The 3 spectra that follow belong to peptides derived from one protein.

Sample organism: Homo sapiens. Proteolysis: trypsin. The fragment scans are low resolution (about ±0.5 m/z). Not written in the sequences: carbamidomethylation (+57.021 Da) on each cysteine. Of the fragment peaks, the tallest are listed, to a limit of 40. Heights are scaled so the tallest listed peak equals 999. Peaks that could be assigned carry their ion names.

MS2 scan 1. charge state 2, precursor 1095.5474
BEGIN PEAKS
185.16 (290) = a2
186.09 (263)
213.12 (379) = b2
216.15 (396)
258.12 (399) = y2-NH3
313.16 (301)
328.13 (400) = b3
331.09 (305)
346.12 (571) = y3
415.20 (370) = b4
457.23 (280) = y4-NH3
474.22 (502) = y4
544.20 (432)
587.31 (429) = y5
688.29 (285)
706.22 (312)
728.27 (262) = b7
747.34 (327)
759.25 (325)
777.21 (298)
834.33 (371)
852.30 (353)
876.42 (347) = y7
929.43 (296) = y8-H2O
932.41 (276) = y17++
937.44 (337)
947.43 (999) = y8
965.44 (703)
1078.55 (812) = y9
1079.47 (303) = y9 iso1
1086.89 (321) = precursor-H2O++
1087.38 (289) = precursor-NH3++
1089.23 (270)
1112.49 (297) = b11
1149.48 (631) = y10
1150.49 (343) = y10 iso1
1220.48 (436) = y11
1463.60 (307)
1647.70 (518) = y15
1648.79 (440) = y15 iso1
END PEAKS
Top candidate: VLDSKGQELAAMACELQAQK
Confidence: 99%

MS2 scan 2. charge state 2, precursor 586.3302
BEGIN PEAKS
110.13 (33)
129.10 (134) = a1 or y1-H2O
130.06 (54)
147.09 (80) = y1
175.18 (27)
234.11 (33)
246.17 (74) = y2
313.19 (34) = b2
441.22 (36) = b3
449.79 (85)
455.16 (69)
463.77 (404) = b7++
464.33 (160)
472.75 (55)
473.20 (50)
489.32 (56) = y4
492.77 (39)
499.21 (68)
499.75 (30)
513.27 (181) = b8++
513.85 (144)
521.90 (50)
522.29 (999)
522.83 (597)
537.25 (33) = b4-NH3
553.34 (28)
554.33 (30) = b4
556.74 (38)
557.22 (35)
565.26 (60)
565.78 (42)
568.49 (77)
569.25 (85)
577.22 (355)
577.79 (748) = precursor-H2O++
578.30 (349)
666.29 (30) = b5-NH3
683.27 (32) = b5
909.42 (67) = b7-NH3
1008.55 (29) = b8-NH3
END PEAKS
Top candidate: RRQLENEVK
Confidence: 99%

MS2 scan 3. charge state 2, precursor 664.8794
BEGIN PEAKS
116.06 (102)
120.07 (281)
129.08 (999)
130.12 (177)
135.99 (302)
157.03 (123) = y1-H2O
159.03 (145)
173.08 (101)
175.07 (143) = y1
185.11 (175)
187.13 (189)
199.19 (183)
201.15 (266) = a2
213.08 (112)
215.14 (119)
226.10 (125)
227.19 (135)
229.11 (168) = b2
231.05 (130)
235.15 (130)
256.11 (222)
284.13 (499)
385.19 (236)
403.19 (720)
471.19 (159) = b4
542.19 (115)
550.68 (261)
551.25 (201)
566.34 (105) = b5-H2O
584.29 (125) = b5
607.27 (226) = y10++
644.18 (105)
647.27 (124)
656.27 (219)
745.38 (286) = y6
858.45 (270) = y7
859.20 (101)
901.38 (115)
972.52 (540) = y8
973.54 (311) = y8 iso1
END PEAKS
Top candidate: DLKNITNELLR
Confidence: 99%

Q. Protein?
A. Periplakin (PPL, O60437).